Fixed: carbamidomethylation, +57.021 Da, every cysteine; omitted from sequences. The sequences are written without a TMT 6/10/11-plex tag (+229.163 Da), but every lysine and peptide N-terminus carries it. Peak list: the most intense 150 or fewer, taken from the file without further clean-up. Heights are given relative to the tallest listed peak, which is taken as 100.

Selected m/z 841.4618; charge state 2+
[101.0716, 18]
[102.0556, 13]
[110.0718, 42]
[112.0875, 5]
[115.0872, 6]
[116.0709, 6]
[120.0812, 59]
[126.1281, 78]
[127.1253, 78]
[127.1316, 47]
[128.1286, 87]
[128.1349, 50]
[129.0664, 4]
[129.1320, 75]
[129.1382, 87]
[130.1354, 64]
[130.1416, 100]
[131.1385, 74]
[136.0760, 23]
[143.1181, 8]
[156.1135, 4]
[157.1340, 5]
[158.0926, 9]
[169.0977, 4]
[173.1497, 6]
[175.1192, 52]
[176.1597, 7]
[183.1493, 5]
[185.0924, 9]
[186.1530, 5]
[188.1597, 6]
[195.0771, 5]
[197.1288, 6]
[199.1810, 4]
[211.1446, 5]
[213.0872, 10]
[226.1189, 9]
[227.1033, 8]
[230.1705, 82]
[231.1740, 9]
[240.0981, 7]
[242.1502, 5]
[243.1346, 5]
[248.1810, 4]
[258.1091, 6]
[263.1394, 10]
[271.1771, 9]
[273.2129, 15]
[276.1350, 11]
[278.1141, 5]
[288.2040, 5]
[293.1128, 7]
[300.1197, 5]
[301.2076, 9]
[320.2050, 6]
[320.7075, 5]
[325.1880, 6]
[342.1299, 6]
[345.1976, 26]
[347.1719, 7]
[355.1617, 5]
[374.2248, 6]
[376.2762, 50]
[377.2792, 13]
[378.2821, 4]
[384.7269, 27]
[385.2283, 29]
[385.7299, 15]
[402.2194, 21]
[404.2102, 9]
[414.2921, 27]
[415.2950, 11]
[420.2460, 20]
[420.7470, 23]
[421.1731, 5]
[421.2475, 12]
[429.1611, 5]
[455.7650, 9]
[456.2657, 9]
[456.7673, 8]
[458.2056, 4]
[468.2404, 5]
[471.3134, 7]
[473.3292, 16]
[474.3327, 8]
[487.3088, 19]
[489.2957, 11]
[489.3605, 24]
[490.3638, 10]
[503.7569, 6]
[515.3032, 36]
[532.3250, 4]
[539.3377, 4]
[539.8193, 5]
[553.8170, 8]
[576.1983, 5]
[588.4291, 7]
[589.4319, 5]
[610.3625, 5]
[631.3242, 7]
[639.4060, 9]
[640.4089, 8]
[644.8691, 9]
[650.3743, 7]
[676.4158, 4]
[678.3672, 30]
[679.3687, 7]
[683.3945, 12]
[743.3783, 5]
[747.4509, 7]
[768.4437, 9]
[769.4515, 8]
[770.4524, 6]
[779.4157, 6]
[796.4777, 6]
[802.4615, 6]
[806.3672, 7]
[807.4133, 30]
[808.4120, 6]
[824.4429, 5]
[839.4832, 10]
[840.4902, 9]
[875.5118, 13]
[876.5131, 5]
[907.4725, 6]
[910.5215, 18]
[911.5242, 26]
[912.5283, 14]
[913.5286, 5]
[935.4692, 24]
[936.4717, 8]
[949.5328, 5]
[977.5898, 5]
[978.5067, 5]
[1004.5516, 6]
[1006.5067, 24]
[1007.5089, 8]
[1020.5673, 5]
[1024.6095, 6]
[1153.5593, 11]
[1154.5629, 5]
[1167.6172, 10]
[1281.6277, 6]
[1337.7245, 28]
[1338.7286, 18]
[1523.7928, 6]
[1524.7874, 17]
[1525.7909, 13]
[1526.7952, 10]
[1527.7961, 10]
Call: DGLYEQAFQLLR
ID confidence: confident
PTMs: only the fixed ones
Calculated mass: 1680.9038 Da
Error: +3.1 ppm
Matched intensity: 59%
Backbone bonds with an ion: 10 of 11
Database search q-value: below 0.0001
From protein: Tumor necrosis factor receptor type 1-associated DEATH domain protein (Tradd, Q3U0V2)
Precursor neutral mass: 1680.909 Da
Order not fixed by the main ion series: F8-Q9
Fragment assignments:
- 130.14: reporter ion
- 129.14: reporter ion
- 128.13: reporter ion
- 230.17: intact tag
- 126.13: reporter ion
- 127.13: reporter ion
- 129.13: reporter ion
- 131.14: reporter ion
- 130.14: reporter ion
- 120.08: Imm-F
- 175.12: y1
- 128.13: reporter ion
- 127.13: reporter ion
- 515.30: b3
- 678.37: b4
- 807.41: b5
- 1337.72: y11
- 345.20: b1
- 935.47: b6
- 1006.51: b7
- 136.08: Imm-Y
- 402.22: b2
- 487.31: a3
- 1338.73: y11 iso1
- 101.07: Imm-Q
- 102.06: Imm-E
- 875.51: y7
- 1167.62: y9
- 271.18: y2-NH3
- 158.09: y1-NH3
- 231.17: intact tag iso1
- 1007.51: b7 iso1
- 936.47: b6 iso1
- 650.37: a4
- 347.17: int QAF
- 679.37: b4 iso1
- 747.45: y6
- 907.47: a6
- 808.41: b5 iso1
- 1004.55: y8
- 1281.63: b9
- 779.42: a5
- 978.51: a7
- 288.20: y2
- 112.09: Imm-R-NH3
- 876.51: y7 iso1
- 421.17: int YEQ
- 676.42: y5
Probably mixed in: ALPQEAAIETTAISSSMVIK (3+), giving y1 376.28, b2 414.29, y2 489.36, y3 588.43, b4 639.41, b5 768.44, b6 839.48, b7 910.52

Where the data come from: The biological source of the sample is Mus musculus. Enzymatic digestion was performed using trypsin. The spectra were recorded on Q Exactive HF.